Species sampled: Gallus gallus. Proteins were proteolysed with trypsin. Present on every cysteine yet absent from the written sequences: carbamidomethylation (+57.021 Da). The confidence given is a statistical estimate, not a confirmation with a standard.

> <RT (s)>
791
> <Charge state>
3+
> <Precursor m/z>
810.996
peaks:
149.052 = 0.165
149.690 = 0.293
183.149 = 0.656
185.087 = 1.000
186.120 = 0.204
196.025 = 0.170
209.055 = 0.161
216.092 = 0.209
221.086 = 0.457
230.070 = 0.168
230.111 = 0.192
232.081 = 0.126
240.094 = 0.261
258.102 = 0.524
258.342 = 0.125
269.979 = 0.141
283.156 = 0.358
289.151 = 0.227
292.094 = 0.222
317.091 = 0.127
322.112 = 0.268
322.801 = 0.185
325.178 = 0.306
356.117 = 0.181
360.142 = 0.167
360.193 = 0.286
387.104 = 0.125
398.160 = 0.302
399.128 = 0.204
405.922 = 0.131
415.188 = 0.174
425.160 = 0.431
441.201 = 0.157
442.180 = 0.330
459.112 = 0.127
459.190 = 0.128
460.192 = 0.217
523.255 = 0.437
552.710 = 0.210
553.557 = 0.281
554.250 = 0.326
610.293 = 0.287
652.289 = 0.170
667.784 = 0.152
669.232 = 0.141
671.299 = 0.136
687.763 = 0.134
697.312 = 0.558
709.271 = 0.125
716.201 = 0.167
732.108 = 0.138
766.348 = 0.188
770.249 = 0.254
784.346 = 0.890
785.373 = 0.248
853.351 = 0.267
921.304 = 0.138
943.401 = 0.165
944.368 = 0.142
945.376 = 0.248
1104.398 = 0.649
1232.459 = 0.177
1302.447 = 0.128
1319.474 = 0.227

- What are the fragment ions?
  a(2)	230.111
b(2)-H2O	240.094
b(2)	258.102
y(2)	289.151
int. PIN	325.178
y(3)	360.193
int. SSSY	425.160
b(4)-H2O	442.180
b(4)	460.192
y(4)	523.255
y(9)^2+	552.710
int. PINDN	554.250
y(5)	610.293
y(6)	697.312
b(7)-H2O	766.348
y(7)	784.346
y(8)	944.368
y(9)	1104.398
y(10)	1232.459
y(11)-NH3	1302.447
y(11)	1319.474

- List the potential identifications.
  QETTPINDNVSQCCSSSYANR - confident